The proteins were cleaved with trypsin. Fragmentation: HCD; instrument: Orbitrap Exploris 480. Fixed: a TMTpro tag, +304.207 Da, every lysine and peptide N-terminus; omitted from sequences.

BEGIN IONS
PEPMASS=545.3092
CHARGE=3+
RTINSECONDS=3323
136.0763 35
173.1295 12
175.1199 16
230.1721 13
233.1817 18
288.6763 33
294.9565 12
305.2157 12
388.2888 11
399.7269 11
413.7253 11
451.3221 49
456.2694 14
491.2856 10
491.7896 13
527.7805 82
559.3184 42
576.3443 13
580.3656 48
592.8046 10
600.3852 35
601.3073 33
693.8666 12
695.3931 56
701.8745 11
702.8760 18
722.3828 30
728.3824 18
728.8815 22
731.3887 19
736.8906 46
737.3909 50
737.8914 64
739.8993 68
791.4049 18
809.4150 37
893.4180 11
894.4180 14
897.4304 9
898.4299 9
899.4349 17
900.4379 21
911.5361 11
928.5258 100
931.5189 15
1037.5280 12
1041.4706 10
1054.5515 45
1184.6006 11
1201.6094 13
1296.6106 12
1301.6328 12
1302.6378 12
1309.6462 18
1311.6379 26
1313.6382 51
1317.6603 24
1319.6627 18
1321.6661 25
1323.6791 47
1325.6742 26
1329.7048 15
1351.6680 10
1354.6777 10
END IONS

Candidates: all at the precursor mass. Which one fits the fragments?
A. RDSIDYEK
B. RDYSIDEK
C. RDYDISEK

Final answer: B, RDYSIDEK. b and y ion matches: 6 for A, 8 for B and 6 for C.

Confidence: very high
Peak labels: immonium Y at 136.08 | b2^2 at 288.68 | intact tag at 305.22 | b4^2 at 413.73 | y1 at 451.32 | b6^2 at 527.78 | b2-17 at 559.32 | b2 at 576.34 | y2 at 580.37 | y3 at 695.39 | b3-17 at 722.38 | b4-17 at 809.42 | b6-17 at 1037.53 | b6 at 1054.55